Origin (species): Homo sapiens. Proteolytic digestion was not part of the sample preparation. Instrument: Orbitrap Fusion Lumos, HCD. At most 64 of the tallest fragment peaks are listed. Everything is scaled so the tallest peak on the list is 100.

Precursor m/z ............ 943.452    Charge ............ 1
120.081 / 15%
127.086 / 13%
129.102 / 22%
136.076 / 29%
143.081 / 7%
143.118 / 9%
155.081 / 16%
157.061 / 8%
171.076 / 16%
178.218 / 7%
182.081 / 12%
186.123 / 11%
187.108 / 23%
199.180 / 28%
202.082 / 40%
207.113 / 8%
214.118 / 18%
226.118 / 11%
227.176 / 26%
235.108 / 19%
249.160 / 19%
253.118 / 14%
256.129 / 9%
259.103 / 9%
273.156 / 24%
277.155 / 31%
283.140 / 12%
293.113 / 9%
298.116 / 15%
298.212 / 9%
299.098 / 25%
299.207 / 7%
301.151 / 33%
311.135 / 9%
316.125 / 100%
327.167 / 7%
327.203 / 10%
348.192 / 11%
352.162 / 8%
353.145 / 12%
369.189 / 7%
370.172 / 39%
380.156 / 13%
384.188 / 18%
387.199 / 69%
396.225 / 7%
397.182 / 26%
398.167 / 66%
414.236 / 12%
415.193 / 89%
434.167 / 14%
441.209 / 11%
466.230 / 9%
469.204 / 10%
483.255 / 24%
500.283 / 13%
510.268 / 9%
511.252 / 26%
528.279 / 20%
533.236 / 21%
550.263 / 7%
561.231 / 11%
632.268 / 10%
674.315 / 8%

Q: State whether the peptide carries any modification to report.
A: No, there is none to report.

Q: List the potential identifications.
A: NSGGVIYAY (99%)

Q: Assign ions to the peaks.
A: 182.081 = y1, 253.118 = y2, 202.082 = b2, 259.103 = b3, 316.125 = b4, 415.193 = b5, 528.279 = b6, 235.108 = y2-H2O, 298.116 = b4-H2O, 299.098 = b4-NH3, 397.182 = b5-H2O, 398.167 = b5-NH3, 510.268 = b6-H2O, 511.252 = b6-NH3, 674.315 = b7-NH3, 387.199 = a5, 500.283 = a6, 214.118 = int(GGV), 301.151 = int(SGGV), 327.203 = int(GGVI), 348.192 = int(IYA), 136.076 = Y immonium

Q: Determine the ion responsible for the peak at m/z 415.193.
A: The peak at m/z 415.193 is b5: the first 5 residues (NSGGV), charge 1+.

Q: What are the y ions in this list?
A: y1 and y2.

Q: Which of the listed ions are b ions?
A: b2, b3, b4, b5 and b6.